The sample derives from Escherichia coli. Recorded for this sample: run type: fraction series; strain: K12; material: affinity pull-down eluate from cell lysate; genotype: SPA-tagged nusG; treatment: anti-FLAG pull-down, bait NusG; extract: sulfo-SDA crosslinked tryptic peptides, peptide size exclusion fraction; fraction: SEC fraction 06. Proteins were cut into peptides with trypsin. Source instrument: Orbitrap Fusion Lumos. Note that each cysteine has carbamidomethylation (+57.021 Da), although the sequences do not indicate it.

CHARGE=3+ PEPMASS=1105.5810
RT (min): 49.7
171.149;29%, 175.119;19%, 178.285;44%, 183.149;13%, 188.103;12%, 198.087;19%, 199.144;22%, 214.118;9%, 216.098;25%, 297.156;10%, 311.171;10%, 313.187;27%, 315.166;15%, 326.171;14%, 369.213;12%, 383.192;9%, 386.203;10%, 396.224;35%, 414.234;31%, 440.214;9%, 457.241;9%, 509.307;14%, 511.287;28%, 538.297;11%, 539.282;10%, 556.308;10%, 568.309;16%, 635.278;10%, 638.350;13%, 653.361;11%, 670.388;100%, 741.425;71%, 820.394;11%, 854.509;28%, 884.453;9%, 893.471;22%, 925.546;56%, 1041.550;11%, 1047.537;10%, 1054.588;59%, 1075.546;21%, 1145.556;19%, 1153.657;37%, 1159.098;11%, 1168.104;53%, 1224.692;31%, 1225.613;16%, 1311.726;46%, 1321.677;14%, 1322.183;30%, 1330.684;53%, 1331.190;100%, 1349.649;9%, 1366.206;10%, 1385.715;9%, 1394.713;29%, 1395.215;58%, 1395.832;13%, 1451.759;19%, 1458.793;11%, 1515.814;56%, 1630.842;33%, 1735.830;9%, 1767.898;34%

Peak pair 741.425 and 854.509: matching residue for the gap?
With a residue mass of 113.084, leucine or isoleucine (L/I) matches the gap of 113.084.

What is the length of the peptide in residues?
Residues: 33.

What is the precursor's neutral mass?
Evaluating 3 × (m/z − 1.00728) gives 3313.721 Da.

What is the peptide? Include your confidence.
* VVNTLGAPIDGKGPLDHDGFSAVEAIAPGVIER (99%)

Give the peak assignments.
171.149 is a2, 175.119 is y1, 188.103 is int. NT-CO, 198.087 is int. NT-H2O, 199.144 is b2, 214.118 is int. VN, 216.098 is int. NT, 297.156 is int. VNT-H2O, 313.187 is b3, 315.166 is int. VNT, 326.171 is int. PID, 383.192 is int. PIDG, 386.203 is int. NTLG, 396.224 is b4-H2O, 414.234 is b4, 509.307 is b5-H2O, 511.287 is int. PIDGK, 556.308 is y5-NH3, 568.309 is int. PIDGKG, 635.278 is int. PLDHDG, 638.350 is b7-NH3, 653.361 is y6-NH3, 670.388 is y6, 741.425 is y7, 854.509 is y8, 884.453 is y17^2, 925.546 is y9, 1054.588 is y10, 1075.546 is y21^2, 1153.657 is y11, 1159.098 is y23-H2O^2, 1168.104 is y23^2, 1224.692 is y12, 1225.613 is y24^2, 1311.726 is y13, 1321.677 is y26-H2O^2, 1322.183 is y26-NH3^2, 1330.684 is y26^2, 1331.190 is y26^2+i, 1366.206 is y27^2, 1385.715 is y28-H2O^2, 1394.713 is y28^2, 1395.215 is y28^2+i, 1458.793 is y14, 1515.814 is y15, 1630.842 is y16, 1767.898 is y17

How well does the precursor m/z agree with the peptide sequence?
m/z calculated: 1105.5842. Resulting error: -2.9 ppm.